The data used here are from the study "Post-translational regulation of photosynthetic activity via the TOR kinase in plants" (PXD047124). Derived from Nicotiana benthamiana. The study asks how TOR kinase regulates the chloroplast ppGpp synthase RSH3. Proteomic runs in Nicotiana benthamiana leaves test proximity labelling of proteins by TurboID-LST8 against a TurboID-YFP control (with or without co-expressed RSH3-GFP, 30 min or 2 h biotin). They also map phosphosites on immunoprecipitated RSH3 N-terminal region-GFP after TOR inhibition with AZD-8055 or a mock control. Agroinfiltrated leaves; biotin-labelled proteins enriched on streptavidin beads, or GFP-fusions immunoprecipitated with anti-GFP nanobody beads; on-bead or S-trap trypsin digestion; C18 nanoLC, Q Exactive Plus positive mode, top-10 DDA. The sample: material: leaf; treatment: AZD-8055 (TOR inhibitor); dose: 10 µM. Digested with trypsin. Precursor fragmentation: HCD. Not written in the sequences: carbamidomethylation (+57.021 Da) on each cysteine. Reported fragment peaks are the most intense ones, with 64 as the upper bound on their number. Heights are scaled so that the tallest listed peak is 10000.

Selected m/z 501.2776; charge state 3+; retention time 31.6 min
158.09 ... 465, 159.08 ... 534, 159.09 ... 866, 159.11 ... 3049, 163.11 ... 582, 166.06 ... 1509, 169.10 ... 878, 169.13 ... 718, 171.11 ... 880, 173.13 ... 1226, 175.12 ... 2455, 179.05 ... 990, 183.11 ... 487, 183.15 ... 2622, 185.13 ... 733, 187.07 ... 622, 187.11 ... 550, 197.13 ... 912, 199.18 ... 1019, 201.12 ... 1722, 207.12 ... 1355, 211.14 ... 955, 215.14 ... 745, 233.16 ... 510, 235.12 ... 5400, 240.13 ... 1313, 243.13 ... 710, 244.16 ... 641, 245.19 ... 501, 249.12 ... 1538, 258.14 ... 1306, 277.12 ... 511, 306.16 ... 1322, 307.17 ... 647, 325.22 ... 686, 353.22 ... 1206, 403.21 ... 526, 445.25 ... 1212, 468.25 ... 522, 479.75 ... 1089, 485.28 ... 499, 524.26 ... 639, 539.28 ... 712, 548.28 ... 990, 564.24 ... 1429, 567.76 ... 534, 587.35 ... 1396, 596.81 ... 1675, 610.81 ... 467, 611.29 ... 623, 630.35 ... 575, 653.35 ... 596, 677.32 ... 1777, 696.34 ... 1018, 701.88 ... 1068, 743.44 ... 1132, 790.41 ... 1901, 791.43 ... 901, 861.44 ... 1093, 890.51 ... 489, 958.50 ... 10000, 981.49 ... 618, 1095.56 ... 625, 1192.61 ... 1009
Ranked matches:
1) VPLPHPALLEEMR (prob. 0.99)
Explained intensity: 42%
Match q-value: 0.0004
Precursor neutral mass: 1500.811 Da
Residues whose order the peaks leave open: none
Matched peaks:
158.09 y1-17
169.13 a2
175.12 y1
197.13 b2
306.16 y2
403.21 int. PHPA
445.25 int. PLPH
468.25 y12^3+
479.75 y8^2+
539.28 y9-18^2+
548.28 y9^2+
564.24 y4
596.81 y10^2+
653.35 y11^2+
677.32 y5
701.88 y12^2+
790.41 y6
861.44 y7
958.50 y8
1095.56 y9
1192.61 y10